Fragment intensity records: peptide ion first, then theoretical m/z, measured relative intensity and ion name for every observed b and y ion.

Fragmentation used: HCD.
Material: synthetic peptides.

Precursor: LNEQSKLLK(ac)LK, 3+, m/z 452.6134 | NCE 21
147.113 <20> [y1]
228.134 <90> [b2]
260.197 <20> [y2]
328.739 <20> [y5++]
357.177 <20> [b3]
430.302 <60> [y3]
436.302 <30> [y7++]
500.332 <50> [y8++]
543.386 <70> [y4]
564.853 <430> [y9++]
621.874 <1000> [y10++]
656.471 <40> [y5]

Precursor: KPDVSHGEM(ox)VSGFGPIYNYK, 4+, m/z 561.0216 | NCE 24
147.113 <20> [y1]
226.155 <20> [b2]
294.145 <20> [y4++]
310.176 <40> [y2]
395.185 <40> [b11+++]
399.213 <970> [y6++]
414.192 <30> [b12+++]
424.219 <70> [y3]
425.706 <20> [b8++]
427.724 <430> [y7++]
463.215 <30> [b13+++]
482.222 <80> [b14+++]
499.224 <120> [b9++]
501.258 <20> [y8++]
514.573 <40> [b15+++]
548.758 <150> [b10++]
552.268 <20> [b16+++]
587.282 <540> [y4]
592.274 <160> [b11++]
620.785 <860> [b12++]
664.341 <20> [b6]
694.319 <340> [b13++]
700.366 <280> [y5]
722.830 <1000> [b14++]
797.419 <380> [y6]
827.898 <30> [b16++]
854.441 <210> [y7]
1058.531 <30> [y9]

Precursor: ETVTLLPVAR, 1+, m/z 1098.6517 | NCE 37
175.119 <1000> [y1]
231.098 <230> [b2]
246.156 <80> [y2]
330.166 <310> [b3]
431.214 <621> [b4]
442.277 <965> [y4]
544.298 <207> [b5]
555.361 <276> [y5]
969.609 <287> [y9]

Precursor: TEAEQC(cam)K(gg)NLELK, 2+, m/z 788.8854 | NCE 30
147.113 <380> [y1]
231.098 <1000> [b2]
260.197 <560> [y2]
302.135 <480> [b3]
389.239 <330> [y3]
431.177 <230> [b4]
502.324 <170> [y4]
538.227 <50> [b8++]
559.236 <110> [b5]
573.800 <130> [y8++]
616.366 <350> [y5]
638.322 <80> [y9++]
673.840 <580> [y10++]
719.266 <50> [b6]
738.362 <90> [y11++]
858.504 <350> [y6]
961.404 <50> [b7]
1018.535 <770> [y7]
1146.594 <530> [y8]
1188.531 <70> [b9]
1275.636 <270> [y9]
1317.574 <70> [b10]
1346.673 <340> [y10]

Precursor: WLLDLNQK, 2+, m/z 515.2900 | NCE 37
147.113 <100> [y1]
275.171 <320> [y2]
300.171 <320> [b2]
389.214 <600> [y3]
413.255 <30> [b3]
502.298 <630> [y4]
617.325 <630> [y5]
730.409 <1000> [y6]
843.493 <450> [y7]

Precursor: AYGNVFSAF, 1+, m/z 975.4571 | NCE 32
166.086 <160> [y1]
235.108 <840> [b2]
237.123 <245> [y2]
292.129 <287> [b3]
324.155 <85> [y3]
406.172 <883> [b4]
471.224 <85> [y4]
505.241 <1000> [b5]
652.309 <149> [b6]
739.341 <43> [b7]
810.378 <32> [b8]

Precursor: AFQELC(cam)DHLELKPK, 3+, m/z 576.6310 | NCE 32
147.113 <74> [y1]
219.113 <271> [b2]
244.166 <1000> [y2]
347.171 <62> [b3]
372.261 <111> [y3]
432.769 <99> [y7++]
476.214 <25> [b4]
485.345 <86> [y4]
490.282 <74> [y8++]
570.298 <309> [y9++]
614.387 <99> [y5]
626.840 <346> [y10++]
691.361 <370> [y11++]
727.471 <74> [y6]
755.390 <210> [y12++]
828.924 <25> [y13++]
864.530 <62> [y7]
979.557 <49> [y8]
1139.588 <62> [y9]
1252.672 <25> [y10]

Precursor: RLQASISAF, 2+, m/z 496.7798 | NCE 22
166.086 <830> [y1]
237.123 <300> [y2]
324.155 <120> [y3]
335.206 <30> [b6++]
378.722 <110> [b7++]
398.251 <40> [b3]
414.240 <40> [b8++]
437.239 <20> [y4]
469.288 <50> [b4]
556.320 <100> [b5]
595.309 <20> [y6]
669.404 <410> [b6]
756.436 <490> [b7]
827.473 <1000> [b8]

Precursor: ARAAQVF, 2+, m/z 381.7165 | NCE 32
166.086 <500> [y1]
228.146 <40> [b2]
249.643 <20> [b5++]
265.155 <40> [y2]
299.183 <30> [b3]
370.220 <260> [b4]
498.278 <1000> [b5]
597.347 <130> [b6]

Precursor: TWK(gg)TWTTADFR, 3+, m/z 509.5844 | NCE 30
175.119 <50> [y1]
254.629 <10> [y4++]
288.134 <320> [b2]
305.153 <90> [y5++]
322.187 <1000> [y2]
409.203 <30> [b5++]
437.214 <290> [y3]
508.251 <530> [y4]
510.251 <30> [b7++]
530.272 <260> [b3]
609.299 <890> [y5]
620.309 <150> [y9++]
631.320 <150> [b4]
710.347 <520> [y6]
713.349 <20> [y10++]
817.399 <60> [b5]
896.426 <120> [y7]
918.447 <30> [b6]
997.474 <80> [y8]